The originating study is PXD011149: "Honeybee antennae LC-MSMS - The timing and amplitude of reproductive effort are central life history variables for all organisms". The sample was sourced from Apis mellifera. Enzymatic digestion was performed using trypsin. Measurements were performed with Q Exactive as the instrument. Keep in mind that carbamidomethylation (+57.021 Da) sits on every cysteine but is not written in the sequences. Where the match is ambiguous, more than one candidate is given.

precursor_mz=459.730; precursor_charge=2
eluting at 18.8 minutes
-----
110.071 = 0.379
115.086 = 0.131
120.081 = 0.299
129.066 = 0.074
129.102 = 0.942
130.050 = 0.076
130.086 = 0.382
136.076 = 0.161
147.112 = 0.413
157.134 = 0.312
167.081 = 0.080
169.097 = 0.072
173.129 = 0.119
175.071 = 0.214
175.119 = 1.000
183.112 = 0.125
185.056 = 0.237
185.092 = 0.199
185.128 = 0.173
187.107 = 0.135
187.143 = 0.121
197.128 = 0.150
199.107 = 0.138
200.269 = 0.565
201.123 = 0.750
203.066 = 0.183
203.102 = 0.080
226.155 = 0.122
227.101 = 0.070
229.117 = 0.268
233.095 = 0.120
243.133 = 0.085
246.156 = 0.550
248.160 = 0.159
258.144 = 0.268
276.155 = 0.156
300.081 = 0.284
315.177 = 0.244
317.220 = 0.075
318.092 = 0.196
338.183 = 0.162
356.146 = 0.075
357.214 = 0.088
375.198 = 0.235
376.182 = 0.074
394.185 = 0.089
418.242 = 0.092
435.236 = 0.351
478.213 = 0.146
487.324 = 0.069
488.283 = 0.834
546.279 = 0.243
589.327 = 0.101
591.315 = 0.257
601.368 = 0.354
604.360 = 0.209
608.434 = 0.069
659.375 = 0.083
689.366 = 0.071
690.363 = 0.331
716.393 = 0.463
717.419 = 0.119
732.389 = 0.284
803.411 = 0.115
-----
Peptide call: DSDILEAR
Estimated confidence: almost certain, 99%
Also possible: nothing close
Chemical formula: C37H63N11O16
Matched intensity: 30%
Bond coverage: 6 of 7
Protein: Dynactin subunit 1 (LOC413931, A0A7M7SS08)
Taxon: Apis mellifera
Observed mass: 917.445 Da
Order not fixed by the main ion series: D1-S2
Interpreted peaks: a2 = 175.071, y1 = 175.119, b2-H2O = 185.056, b2 = 203.066, y2 = 246.156, b3-H2O = 300.081, b3 = 318.092, y3 = 375.198, y4 = 488.283, y5 = 601.368, y6 = 716.393